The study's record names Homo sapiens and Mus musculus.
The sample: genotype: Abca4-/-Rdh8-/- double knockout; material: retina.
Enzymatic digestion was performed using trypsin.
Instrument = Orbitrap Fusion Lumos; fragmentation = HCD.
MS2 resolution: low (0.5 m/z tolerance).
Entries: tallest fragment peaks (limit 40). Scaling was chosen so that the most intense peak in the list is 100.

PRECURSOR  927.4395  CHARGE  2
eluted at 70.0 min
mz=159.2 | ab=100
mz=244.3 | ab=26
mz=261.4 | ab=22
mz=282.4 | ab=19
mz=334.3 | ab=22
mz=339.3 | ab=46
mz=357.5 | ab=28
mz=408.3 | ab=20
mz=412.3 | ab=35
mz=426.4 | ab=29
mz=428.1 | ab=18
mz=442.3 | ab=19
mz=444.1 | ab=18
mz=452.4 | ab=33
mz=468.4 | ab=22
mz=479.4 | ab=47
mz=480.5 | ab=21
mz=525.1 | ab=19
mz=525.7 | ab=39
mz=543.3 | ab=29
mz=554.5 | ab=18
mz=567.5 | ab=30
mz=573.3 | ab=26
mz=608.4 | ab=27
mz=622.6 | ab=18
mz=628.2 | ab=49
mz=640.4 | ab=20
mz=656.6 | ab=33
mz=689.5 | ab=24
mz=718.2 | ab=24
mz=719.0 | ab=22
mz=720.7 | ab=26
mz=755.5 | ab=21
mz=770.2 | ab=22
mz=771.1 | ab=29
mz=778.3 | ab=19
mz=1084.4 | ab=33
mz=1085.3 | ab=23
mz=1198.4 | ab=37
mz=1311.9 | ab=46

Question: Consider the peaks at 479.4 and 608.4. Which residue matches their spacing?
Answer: A gap of 129.0 fits glutamate (E), residue mass 129.0.

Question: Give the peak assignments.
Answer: 261.4 y2, 479.4 y4, 608.4 y5, 1084.4 y9, 1198.4 y10, 1311.9 y11, 357.5 b3, 543.3 b5, 656.6 b6, 244.3 y2-NH3, 339.3 b3-H2O, 426.4 b4-H2O, 159.2 imm W, 480.5 y4 isotope, 1085.3 y9 isotope

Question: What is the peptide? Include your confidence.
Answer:
  LGWSVLNPDTYESMNK 0.99

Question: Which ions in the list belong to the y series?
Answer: y2, y4, y5, y9, y10 and y11.

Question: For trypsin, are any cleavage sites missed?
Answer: The peptide contains none.